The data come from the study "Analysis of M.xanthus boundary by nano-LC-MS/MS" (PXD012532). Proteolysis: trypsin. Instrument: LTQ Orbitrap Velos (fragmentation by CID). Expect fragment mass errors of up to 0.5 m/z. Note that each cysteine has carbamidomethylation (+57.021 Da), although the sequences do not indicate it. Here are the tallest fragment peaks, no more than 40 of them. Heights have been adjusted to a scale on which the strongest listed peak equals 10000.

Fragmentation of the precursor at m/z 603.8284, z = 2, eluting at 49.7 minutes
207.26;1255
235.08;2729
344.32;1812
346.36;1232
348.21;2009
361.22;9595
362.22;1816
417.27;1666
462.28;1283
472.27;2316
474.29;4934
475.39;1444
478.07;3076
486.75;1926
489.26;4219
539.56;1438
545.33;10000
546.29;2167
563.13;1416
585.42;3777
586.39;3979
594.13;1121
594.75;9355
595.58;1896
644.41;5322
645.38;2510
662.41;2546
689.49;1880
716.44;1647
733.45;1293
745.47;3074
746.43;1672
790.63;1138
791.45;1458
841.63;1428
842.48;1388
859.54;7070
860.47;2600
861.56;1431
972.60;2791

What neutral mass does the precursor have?
Neutral mass: 1205.642 Da; formula: (m/z − 1.00728) × 2.

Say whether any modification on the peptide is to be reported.
No.

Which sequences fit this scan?
YAINTVAGAAQK
Confidence in the match: 0.99
Next best: none close

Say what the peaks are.
545.33 y6 | 594.75 precursor-H2O²⁺ | 859.54 y9 | 644.41 y7 | 474.29 y5 | 745.47 y8 | 972.60 y10 | 235.08 b2 | 860.47 y9 isotope | 662.41 b6 | 348.21 b3 | 486.75 y10²⁺ | 746.43 y8 isotope | 417.27 y4 | 716.44 b7-NH3 | 475.39 y5 isotope | 733.45 b7 | 462.28 b4 | 207.26 a2 | 346.36 y3

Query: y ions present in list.
y3, y4, y5, y6, y7, y8, y9 and y10.